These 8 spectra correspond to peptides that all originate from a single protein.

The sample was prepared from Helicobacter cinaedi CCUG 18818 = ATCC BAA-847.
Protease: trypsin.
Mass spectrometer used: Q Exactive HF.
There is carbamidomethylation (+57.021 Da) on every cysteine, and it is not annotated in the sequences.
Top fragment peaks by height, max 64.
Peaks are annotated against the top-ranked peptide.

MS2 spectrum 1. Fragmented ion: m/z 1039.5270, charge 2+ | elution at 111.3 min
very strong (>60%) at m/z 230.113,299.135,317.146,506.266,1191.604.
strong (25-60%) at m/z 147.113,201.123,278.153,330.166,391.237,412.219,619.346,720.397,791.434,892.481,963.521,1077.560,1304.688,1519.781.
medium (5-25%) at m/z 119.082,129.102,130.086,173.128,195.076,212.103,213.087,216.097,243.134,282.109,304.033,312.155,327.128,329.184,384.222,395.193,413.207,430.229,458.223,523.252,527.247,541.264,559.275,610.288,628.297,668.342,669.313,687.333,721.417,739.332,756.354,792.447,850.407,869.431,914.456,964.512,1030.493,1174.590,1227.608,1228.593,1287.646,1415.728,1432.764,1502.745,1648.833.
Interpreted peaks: y1 = 147.113; y2 = 278.153; y3 = 391.237; y4 = 506.266; y5 = 619.346; y6 = 720.397; y7 = 791.434; y8 = 892.481; y9 = 963.521; y10 = 1077.560; y11 = 1191.604; y12 = 1304.688; y14 = 1519.781; y15 = 1648.833; b2 = 230.113; b3 = 317.146; b4 = 430.229; b5 = 559.275; y1-H2O = 129.102; y1-NH3 = 130.086; y13-NH3 = 1415.728; y14-NH3 = 1502.745; b2-H2O = 212.103; b2-NH3 = 213.087; b3-H2O = 299.135; b4-H2O = 412.219; b4-NH3 = 413.207; b5-H2O = 541.264; b6-H2O = 628.297; b7-H2O = 756.354; b8-H2O = 869.431; int SL-CO = 173.128; int SL = 201.123; int QS = 216.097; int LE = 243.134; int SLE-H2O = 312.155; int QSL = 329.184; int SLE = 330.166; int QSLE = 458.223
Ranking:
1) TQSLESQLNNATATIDIMK	secure

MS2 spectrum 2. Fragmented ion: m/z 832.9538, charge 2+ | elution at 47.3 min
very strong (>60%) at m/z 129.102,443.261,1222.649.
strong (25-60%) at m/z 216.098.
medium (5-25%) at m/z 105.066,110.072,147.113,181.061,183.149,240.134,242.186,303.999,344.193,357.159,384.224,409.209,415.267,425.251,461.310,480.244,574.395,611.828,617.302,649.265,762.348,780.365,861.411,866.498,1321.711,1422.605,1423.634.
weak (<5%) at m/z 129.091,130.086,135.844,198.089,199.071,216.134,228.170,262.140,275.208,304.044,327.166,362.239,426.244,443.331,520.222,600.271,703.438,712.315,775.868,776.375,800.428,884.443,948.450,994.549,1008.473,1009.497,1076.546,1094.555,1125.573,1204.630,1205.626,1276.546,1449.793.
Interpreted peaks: y1 = 147.113; y2 = 275.208; y3 = 362.239; y4 = 461.310; y5 = 574.395; y6 = 703.438; y7 = 866.498; y8 = 994.549; y10 = 1222.649; y10²⁺ = 611.828; y11 = 1321.711; b2 = 216.098; b3 = 344.193; b4 = 443.261; y1-H2O = 129.102; y1-NH3 = 130.086; y10-H2O = 1204.630; y10-NH3 = 1205.626; b2-H2O = 198.089; b2-NH3 = 199.071; b3-NH3 = 327.166; b4-H2O = 425.251; a4 = 415.267; int SK = 216.134; int KV = 228.170; int PMQ = 357.159; int PMQY = 520.222; int PMQYE = 649.265; int PMQYEI = 762.348
Ranking:
1) SQKVPMQYEIVSKK	secure

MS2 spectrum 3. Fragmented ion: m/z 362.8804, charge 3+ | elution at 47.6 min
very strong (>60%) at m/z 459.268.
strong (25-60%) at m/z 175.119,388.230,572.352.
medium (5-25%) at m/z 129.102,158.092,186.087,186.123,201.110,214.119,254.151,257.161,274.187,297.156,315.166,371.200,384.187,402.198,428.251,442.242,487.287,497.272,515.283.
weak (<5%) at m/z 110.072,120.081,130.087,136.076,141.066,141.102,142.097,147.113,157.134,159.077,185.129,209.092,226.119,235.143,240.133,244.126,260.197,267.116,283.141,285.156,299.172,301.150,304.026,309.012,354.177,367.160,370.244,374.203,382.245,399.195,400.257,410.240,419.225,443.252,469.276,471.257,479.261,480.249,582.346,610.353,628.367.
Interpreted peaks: y1 = 175.119; y2 = 274.187; y3 = 388.230; y4 = 459.268; y5 = 572.352; b2 = 244.126; b3 = 301.150; b4 = 402.198; b5 = 515.283; b6 = 628.367; y1-NH3 = 158.092; y2-NH3 = 257.161; y3-NH3 = 371.200; y4-NH3 = 442.242; b2-H2O = 226.119; b3-H2O = 283.141; b4-H2O = 384.187; b5-H2O = 497.272; b6-H2O = 610.353; a4 = 374.203; a5 = 487.287; int GT-H2O = 141.066; int LA-CO = 157.134; int GT = 159.077; int LA = 185.129; int AN = 186.087; int KG = 186.123; int NV = 214.119; int ANV = 285.156; int LAN = 299.172; int KGTI = 400.257
Ranking:
1) DKGTILANVR	secure

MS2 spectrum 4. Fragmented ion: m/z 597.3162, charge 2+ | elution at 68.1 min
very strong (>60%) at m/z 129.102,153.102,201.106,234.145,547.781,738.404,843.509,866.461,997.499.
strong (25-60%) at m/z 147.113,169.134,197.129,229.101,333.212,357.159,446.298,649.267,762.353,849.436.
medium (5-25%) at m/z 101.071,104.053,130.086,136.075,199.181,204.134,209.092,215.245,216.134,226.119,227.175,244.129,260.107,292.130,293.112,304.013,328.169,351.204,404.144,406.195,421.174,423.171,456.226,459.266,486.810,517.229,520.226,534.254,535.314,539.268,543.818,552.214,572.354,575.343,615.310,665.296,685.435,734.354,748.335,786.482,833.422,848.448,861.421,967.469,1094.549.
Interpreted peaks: y1 = 147.113; y2 = 234.145; y3 = 333.212; y4 = 446.298; y5 = 575.343; y6 = 738.404; y7 = 866.461; y8 = 997.499; y9 = 1094.549; y9²⁺ = 547.781; b2 = 197.129; b3 = 328.169; b4 = 456.226; b6 = 748.335; b7 = 861.421; y1-H2O = 129.102; y1-NH3 = 130.086; y2-H2O = 216.134; y7-H2O = 848.448; y7-NH3 = 849.436; y9-NH3²⁺ = 539.268; a2 = 169.134; a7 = 833.422; int PM-CO = 201.106; int PM = 229.101; int MQ = 260.107; int QY = 292.130; int YE = 293.112; int PMQ = 357.159; int YEI = 406.195; int QYE = 421.174; int MQY = 423.171; int PMQY = 520.226; int QYEI = 534.254; int MQYE = 552.214; int PMQYE = 649.267; int PMQYEI = 762.353; Q immonium = 101.071; M immonium = 104.053; Y immonium = 136.075
Ranking:
1) VPMQYEIVSK	secure

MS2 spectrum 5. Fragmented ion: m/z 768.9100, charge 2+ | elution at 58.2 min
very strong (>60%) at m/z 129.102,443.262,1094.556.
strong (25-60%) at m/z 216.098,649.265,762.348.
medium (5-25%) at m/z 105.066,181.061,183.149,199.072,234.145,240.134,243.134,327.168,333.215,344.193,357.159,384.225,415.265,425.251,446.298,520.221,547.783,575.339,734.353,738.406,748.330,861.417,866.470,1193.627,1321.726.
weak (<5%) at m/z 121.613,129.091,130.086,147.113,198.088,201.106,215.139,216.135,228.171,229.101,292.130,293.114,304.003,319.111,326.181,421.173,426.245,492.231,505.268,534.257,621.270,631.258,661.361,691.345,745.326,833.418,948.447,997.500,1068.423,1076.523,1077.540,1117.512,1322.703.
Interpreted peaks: y1 = 147.113; y2 = 234.145; y3 = 333.215; y4 = 446.298; y5 = 575.339; y6 = 738.406; y7 = 866.470; y8 = 997.500; y9 = 1094.556; y9²⁺ = 547.783; y10 = 1193.627; y11 = 1321.726; y11²⁺ = 661.361; b2 = 216.098; b3 = 344.193; b4 = 443.262; y1-H2O = 129.102; y1-NH3 = 130.086; y2-H2O = 216.135; y9-NH3 = 1077.540; b2-H2O = 198.088; b2-NH3 = 199.072; b3-H2O = 326.181; b3-NH3 = 327.168; b4-H2O = 425.251; a4 = 415.265; int PM-CO = 201.106; int EI-CO = 215.139; int KV = 228.171; int PM = 229.101; int EI = 243.134; int QY = 292.130; int YE = 293.114; int PMQ = 357.159; int QYE = 421.173; int YEIV = 505.268; int PMQY = 520.221; int QYEI = 534.257; int PMQYE = 649.265; int PMQYEI = 762.348
Ranking:
1) SQKVPMQYEIVSK	secure

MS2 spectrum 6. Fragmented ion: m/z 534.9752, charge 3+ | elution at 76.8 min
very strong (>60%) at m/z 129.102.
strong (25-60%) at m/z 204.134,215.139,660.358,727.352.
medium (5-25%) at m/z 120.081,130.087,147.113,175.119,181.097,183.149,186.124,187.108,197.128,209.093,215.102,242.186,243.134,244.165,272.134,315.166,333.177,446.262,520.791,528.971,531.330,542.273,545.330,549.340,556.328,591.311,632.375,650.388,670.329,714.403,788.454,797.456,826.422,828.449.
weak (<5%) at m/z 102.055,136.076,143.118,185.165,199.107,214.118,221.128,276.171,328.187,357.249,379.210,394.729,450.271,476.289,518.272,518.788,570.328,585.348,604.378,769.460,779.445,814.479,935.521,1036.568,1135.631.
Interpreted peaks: y1 = 147.113; y2 = 204.134; y3 = 333.177; y4 = 446.262; y5 = 545.330; y6 = 660.358; y7 = 788.454; y7²⁺ = 394.729; y8 = 935.521; y9 = 1036.568; y9²⁺ = 518.788; y10 = 1135.631; y11²⁺ = 632.375; y1-H2O = 129.102; y1-NH3 = 130.087; y2-H2O = 186.124; y2-NH3 = 187.108; y3-H2O = 315.166; b2-H2O = 209.093; b4-H2O = 450.271; b5-H2O = 549.340; b6-H2O = 650.388; b7-H2O = 797.456; b9-H2O²⁺ = 520.791; b10-H2O²⁺ = 570.328; a1 = 102.055; a2 = 199.107; precursor-H2O³⁺ = 528.971; int DV = 215.102; int IE-CO = 215.139; int IK = 242.186; int IE = 243.134; int FK = 276.171; int DVI = 328.187; int KVTF = 476.289; F immonium = 120.081
Ranking:
1) EPIKVTFKDVIEGK	secure

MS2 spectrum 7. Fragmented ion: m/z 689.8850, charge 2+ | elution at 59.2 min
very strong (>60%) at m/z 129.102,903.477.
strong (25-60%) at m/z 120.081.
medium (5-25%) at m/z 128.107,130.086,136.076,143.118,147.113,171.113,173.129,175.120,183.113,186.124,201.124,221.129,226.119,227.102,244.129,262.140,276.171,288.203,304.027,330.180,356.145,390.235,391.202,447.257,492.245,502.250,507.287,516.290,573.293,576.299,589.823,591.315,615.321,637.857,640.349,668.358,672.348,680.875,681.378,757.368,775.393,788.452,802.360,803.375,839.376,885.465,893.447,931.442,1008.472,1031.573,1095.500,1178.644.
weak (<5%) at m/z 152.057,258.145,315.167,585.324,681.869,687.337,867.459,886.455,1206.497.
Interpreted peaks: y1 = 147.113; y2 = 262.140; y3 = 390.235; y4 = 447.257; y5 = 576.299; y7 = 788.452; y8 = 903.477; y9 = 1031.573; y9²⁺ = 516.290; y10 = 1178.644; y10²⁺ = 589.823; y11²⁺ = 640.349; b2 = 201.124; b5 = 591.315; y1-H2O = 129.102; y1-NH3 = 130.086; y2-H2O = 244.129; y8-H2O = 885.465; y8-NH3 = 886.455; y9-H2O²⁺ = 507.287; b2-H2O = 183.113; b3-H2O = 330.180; a2 = 173.129; precursor-H2O²⁺ = 680.875; int GK = 186.124; int FK = 276.171; int EGK = 315.167; int TFKD = 492.245; F immonium = 120.081
Ranking:
1) VTFKDVIEGKDK	secure

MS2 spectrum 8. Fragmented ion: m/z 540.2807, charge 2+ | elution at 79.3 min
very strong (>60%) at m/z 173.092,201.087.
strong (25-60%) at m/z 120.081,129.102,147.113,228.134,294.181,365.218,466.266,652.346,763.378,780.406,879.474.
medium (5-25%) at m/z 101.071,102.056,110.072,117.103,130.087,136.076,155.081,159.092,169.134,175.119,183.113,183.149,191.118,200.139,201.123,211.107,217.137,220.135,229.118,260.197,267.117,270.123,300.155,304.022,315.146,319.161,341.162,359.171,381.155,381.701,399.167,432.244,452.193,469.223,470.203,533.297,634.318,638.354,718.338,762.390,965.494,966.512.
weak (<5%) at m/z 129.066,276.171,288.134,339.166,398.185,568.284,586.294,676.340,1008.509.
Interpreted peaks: y1 = 147.113; y2 = 294.181; y3 = 365.218; y4 = 466.266; y5 = 652.346; y6 = 780.406; y7 = 879.474; y8 = 1008.509; b2 = 201.087; b3 = 300.155; y1-H2O = 129.102; y1-NH3 = 130.087; y2-H2O = 276.171; y6-H2O = 762.390; y6-NH3 = 763.378; y6-H2O²⁺ = 381.701; a2 = 173.092; int VQ-CO = 200.139; int EV-CO = 201.123; int EV-H2O = 211.107; int VQ = 228.134; int EV = 229.118; int WT-H2O = 270.123; int WT = 288.134; int QW = 315.146; int WTA-H2O = 341.162; int WTA = 359.171; Q immonium = 101.071; E immonium = 102.056; F immonium = 120.081; W immonium = 159.092
Ranking:
1) AEVQWTAFK	secure

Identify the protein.
YceI-like domain protein (HCBAA847_2166, A0AAI8MQV1).

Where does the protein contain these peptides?
AEVQWTAFK (25-33), TQSLESQLNNATATIDIMK (57-75), EPIKVTFKDVIEGK (99-112), VTFKDVIEGKDK (103-114), DKGTILANVR (113-122), SQKVPMQYEIVSK (127-139), SQKVPMQYEIVSKK (127-140), VPMQYEIVSK (130-139).

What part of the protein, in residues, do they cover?
Of 186 residues, they cover 66 (35%).